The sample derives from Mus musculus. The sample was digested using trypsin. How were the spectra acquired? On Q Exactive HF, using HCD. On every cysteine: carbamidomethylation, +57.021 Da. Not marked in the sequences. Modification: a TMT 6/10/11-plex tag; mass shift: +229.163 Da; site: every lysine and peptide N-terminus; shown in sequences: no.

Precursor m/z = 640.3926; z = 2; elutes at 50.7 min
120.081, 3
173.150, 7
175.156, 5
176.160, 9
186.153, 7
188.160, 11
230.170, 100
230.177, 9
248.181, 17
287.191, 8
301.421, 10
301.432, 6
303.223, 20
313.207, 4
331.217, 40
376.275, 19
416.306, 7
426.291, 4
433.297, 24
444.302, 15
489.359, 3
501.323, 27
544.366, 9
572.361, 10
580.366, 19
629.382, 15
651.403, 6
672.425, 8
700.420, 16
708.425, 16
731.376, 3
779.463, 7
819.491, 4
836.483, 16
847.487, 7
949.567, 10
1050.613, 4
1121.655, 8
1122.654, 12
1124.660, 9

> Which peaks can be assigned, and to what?
y1 376.275, y2 433.297, y3 580.366, y4 651.403, y5 708.425, y6 779.463, y7 836.483, y8 949.567, b1 331.217, b2 444.302, b3 501.323, b4 572.361, b5 629.382, b6 700.420, b7 847.487, b2-H2O 426.291, a1 303.223, a2 416.306, a4 544.366, a6 672.425, a7 819.491, imm F 120.081, whole tag 230.170

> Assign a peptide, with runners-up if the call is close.
TLGAGAFGK (99%)

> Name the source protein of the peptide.
Mast/stem cell growth factor receptor Kit (Kit, P05532), residues 597 to 605; it is shared, with other genes numbering 1.